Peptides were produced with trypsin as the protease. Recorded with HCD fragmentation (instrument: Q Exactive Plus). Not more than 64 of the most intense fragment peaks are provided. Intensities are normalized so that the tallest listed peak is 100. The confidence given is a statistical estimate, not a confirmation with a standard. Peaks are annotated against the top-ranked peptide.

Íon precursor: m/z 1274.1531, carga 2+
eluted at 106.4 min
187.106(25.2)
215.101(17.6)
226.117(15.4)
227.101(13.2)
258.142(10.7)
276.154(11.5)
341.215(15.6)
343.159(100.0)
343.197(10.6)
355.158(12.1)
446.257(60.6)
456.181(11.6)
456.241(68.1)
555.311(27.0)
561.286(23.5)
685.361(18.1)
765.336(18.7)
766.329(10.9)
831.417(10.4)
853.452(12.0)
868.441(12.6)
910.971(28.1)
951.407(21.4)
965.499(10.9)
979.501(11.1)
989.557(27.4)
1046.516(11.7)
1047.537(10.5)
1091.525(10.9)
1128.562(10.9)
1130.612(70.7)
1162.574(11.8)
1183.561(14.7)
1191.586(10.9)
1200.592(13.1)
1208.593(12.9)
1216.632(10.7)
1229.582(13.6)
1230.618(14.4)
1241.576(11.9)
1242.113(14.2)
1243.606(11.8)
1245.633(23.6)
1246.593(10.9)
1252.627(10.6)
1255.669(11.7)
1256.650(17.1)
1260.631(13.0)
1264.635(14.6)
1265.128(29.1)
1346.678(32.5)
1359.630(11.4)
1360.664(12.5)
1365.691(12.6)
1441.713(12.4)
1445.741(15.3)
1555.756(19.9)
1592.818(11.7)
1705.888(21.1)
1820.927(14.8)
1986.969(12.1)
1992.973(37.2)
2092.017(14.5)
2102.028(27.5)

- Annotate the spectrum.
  {"y2+ +EK": 276.154, "y4+ +GI": 446.257, "y5+ +D": 561.286, "y10+": 1130.612, "y11+ +N[+0.9840]": 1245.633, "y12+ +T": 1346.678, "y13+ +V": 1445.741, "y14+ +F": 1592.818, "y15+ +L": 1705.888, "y15++": 853.452, "y16+ +D": 1820.927, "y16++": 910.971, "y18+ +GD": 1992.973, "y19+ +V": 2092.017, "y19++": 1046.516, "y22++ +VQL": 1216.632, "b2+ +DV": 215.101, "b3+ +Q": 343.159, "b4+ +L": 456.241, "b5+ +V": 555.311, "b18+": 1986.969, "b19+ +D": 2102.028, "y2-H2O+": 258.142, "a2+": 187.106, "precursor-H2O++": 1265.128, "int. VQL": 341.215}

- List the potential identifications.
  * DVQLVGDDLFVTN[+0.9840]TQRLADGIEK (prob. 98%)

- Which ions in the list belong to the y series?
  y2, y4, y5, y10, y11, y12, y13, y14, y15, y16, y18, y19 and y22.

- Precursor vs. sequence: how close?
  From the calculated m/z, 1274.1505, an error of +2.1 ppm follows.

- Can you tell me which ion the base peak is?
  The peak at m/z 343.159 is b3+: the first 3 residues (DVQ), charge 1+.

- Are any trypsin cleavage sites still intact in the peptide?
  The count is 1, after R16.